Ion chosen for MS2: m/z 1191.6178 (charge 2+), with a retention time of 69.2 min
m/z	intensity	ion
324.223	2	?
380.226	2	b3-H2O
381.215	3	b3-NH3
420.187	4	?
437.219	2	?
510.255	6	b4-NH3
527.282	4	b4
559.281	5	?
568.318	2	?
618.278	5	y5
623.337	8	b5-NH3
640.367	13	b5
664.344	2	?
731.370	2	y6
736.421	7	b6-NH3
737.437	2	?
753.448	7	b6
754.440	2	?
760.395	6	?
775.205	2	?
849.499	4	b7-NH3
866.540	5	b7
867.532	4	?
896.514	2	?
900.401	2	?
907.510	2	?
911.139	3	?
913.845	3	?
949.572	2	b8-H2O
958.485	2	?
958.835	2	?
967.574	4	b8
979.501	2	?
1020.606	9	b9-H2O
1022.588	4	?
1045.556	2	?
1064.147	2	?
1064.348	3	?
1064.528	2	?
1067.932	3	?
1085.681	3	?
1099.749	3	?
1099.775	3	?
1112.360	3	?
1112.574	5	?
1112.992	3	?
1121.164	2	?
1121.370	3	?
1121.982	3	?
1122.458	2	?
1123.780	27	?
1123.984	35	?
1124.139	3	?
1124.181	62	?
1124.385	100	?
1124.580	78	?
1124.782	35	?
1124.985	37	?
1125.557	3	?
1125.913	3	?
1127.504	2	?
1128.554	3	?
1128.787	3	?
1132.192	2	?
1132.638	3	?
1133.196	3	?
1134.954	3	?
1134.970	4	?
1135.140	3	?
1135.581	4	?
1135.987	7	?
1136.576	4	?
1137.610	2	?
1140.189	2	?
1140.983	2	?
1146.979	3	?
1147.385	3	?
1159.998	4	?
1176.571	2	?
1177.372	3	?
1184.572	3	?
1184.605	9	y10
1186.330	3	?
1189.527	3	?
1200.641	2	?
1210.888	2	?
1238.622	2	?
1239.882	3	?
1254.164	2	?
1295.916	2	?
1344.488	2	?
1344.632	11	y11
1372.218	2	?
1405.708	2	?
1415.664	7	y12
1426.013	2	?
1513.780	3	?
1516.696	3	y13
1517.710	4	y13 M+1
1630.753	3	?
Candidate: [Carbamidomethyl]-QLVEIILTAC[Carbamidomethyl]PQDLIQAEDR, probability 0.35
Measured neutral mass: 2381.221 Da

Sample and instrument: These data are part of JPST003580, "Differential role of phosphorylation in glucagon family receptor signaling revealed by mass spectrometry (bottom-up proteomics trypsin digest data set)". Organism of origin: Homo sapiens. The study asks which C-terminal tail residues of glucagon-family class B1 GPCRs (GCGR, GIPR, GLP-1R) become phosphorylated after agonist stimulation. In this bottom-up dataset, HEK293-derived cells transiently expressing FLAG-tagged GCGR or GIPR were stimulated for 10 min with 1 µM native peptide agonist or DMSO vehicle. In a further GCGR experiment, cells were treated with a biotinylated agonist or antagonist and the receptor was enriched on streptavidin. Receptors were immunoprecipitated or enriched and digested with trypsin for phosphopeptide quantification. Experimental condition: strain: FreeStyle 293-F; material: cells; treatment: vehicle (DMSO); time: 10 min. Proteins were subjected to digestion with trypsin.